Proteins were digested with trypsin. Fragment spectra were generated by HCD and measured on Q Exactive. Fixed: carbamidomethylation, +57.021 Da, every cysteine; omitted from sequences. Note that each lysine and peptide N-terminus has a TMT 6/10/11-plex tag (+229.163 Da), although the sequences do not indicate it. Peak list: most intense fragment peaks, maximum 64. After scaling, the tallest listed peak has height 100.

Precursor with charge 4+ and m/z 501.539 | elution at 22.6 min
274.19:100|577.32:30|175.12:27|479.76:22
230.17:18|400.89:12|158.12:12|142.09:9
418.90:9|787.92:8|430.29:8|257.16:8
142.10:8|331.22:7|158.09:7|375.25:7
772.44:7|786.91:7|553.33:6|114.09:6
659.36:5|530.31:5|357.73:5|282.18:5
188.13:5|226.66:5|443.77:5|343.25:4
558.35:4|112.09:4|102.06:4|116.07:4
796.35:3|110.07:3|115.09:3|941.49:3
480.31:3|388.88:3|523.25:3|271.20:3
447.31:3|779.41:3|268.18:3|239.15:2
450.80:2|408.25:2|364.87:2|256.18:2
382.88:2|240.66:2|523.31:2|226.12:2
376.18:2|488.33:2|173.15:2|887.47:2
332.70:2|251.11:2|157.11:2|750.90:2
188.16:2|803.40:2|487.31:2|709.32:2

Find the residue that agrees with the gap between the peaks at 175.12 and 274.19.
The peaks are 99.07 apart, matching valine (V) with residue mass 99.07.

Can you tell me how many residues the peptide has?
13 amino acid residues.

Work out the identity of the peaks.
102.06 -> imm E, 112.09 -> imm R-17, 157.11 -> y1-18, 158.09 -> y1-17, 175.12 -> y1, 230.17 -> tag ion, 256.18 -> y2-18, 257.16 -> y2-17, 274.19 -> y2, 331.22 -> b1, 357.73 -> b4^2, 430.29 -> b2, 479.76 -> b6^2, 487.31 -> internal EK, 523.31 -> y7^2, 530.31 -> internal KGD, 558.35 -> b3, 577.32 -> b11^3, 659.36 -> internal EKGD, 941.49 -> b6-17

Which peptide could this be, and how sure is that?
TVQREDIEKGDVR
Probability: 0.99

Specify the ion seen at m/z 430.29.
The m/z 430.29 peak is b2, meaning the first 2 residues (TV), charge 1+.

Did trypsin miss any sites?
2, after R4 and K9.

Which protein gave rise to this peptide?
Xin actin-binding repeat-containing protein 2 (Xirp2, Q4U4S6), residues 527 to 539.